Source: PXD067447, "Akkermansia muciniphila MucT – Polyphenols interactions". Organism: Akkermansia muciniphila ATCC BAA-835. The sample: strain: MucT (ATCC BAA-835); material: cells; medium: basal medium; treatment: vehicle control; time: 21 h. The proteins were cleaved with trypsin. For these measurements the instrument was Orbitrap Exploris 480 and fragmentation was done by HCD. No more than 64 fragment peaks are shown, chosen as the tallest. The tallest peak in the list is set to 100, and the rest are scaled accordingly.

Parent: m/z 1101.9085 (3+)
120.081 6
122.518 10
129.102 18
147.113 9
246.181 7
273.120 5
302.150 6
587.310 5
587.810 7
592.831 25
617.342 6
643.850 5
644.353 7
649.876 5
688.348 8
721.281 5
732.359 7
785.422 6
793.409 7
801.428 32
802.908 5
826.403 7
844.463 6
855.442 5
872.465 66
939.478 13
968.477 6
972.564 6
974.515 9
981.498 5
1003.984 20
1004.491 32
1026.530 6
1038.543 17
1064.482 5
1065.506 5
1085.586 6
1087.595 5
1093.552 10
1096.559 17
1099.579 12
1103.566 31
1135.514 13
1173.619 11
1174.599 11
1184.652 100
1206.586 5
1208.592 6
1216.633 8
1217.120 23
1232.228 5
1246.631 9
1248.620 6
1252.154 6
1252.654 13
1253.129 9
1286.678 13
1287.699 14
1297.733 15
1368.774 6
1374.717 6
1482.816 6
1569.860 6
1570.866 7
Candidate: KVTC(+71.04)NAIAPGFISTEMSNAIPDNLKEEIVK
Confidence in the match: 70%
Alternative assignments: none
Labelled peaks:
| m/z | ion |
|---|---|
| 147.113 | y1 |
| 246.181 | y2 |
| 617.342 | y5 |
| 972.564 | y8 |
| 1087.595 | y9 |
| 1184.652 | y10 |
| 592.831 | y10^2 |
| 1297.733 | y11 |
| 1368.774 | y12 |
| 1482.816 | y13 |
| 1569.860 | y14 |
| 785.422 | y14^2 |
| 1216.633 | y22^2 |
| 1252.154 | y23^2 |
| 688.348 | b6 |
| 801.428 | b7 |
| 872.465 | b8 |
| 1026.530 | b10 |
| 1173.619 | b11 |
| 587.310 | b11^2 |
| 1286.678 | b12 |
| 643.850 | b12^2 |
| 968.477 | b18^2 |
| 1003.984 | b19^2 |
| 129.102 | y1-H2O |
| 855.442 | b8-NH3 |
| 793.409 | b15-H2O^2 |
| 273.120 | int(SNA) |
| 302.150 | int(PGF) |
| 120.081 | Imm-F |
| 587.810 | b11^2 iso1 |
| 644.353 | b12^2 iso1 |
| 1004.491 | b19^2 iso1 |
| 1252.654 | y23^2 iso1 |
| 1570.866 | y14 iso1 |